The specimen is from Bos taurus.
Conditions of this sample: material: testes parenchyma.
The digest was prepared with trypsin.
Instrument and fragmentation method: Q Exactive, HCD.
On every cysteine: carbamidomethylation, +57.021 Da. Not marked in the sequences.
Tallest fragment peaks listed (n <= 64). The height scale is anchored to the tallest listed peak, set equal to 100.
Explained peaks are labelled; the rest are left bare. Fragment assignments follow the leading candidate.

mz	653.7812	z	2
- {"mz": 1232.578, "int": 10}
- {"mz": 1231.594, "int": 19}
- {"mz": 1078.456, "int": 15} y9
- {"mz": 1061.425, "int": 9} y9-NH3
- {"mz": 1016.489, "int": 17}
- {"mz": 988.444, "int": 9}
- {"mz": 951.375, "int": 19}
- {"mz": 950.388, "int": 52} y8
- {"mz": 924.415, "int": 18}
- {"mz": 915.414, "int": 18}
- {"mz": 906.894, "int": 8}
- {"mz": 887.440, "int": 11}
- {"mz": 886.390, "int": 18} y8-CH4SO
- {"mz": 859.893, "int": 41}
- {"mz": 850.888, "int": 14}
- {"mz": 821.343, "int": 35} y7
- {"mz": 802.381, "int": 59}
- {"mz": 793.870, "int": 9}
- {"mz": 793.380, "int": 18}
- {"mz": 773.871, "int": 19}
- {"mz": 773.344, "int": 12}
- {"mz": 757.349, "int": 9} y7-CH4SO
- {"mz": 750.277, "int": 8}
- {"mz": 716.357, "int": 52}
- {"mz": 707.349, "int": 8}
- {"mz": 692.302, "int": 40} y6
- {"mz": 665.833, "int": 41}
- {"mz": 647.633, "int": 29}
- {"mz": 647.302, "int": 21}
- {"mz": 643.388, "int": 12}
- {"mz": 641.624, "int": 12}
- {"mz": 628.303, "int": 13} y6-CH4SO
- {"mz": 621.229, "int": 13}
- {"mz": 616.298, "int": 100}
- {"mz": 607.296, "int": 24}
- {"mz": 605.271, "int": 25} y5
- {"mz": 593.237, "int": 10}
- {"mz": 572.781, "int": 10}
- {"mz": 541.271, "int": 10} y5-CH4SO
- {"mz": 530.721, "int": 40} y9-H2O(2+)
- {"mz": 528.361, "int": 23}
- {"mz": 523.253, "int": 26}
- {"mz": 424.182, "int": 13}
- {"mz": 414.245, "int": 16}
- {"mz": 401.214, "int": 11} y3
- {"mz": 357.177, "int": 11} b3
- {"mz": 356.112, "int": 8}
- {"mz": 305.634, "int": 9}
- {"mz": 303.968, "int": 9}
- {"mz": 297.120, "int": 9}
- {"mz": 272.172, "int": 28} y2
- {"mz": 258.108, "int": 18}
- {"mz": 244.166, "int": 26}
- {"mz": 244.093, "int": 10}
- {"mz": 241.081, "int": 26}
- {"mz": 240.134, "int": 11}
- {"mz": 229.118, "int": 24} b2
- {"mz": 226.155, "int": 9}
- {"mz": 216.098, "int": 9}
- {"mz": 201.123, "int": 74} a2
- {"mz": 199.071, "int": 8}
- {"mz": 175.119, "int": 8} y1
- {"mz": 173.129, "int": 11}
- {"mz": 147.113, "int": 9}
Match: DIQEESGM(ox)EPR (very high)
Mods: oxidation on M8
Formula: C51H83N15O23S
Precursor mass error: -2.2 ppm
Share of listed intensity explained: 32%
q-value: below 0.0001
Species: Bos taurus
Measured neutral mass: 1305.548 Da
Order not shown by the fragments: D1-I2, G7-M8